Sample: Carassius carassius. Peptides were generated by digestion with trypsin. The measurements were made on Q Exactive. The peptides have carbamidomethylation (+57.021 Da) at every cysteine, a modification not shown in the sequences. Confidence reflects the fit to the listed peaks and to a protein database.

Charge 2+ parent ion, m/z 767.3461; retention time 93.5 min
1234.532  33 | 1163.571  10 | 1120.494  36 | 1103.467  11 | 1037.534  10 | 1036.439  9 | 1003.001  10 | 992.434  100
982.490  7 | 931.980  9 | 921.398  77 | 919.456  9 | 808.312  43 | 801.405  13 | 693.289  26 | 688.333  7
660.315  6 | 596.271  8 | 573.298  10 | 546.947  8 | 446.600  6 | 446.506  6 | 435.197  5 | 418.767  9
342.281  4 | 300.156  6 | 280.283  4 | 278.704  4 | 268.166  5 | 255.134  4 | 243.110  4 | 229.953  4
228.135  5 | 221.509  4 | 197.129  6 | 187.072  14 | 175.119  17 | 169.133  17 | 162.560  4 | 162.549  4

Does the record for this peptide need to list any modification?
Modifications to report: none.

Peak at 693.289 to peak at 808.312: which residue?
For a gap of 115.023, the match is aspartate (D), with residue mass 115.027.

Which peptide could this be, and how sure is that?
DALNQALDEEMER
Estimated probability: 0.99
Close rivals: none in contention

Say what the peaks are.
- 175.119: y1
- 435.197: y3
- 693.289: y5
- 808.312: y6
- 921.398: y7
- 992.434: y8
- 1120.494: y9
- 1234.532: y10
- 187.072: b2
- 300.156: b3
- 1103.467: y9-NH3
- 596.271: b6-NH3
- 228.135: internal-LN
- 243.110: internal-NQ

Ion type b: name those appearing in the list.
b2 and b3.

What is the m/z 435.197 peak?
m/z 435.197 = y3; the last 3 residues (MER), charge 1+.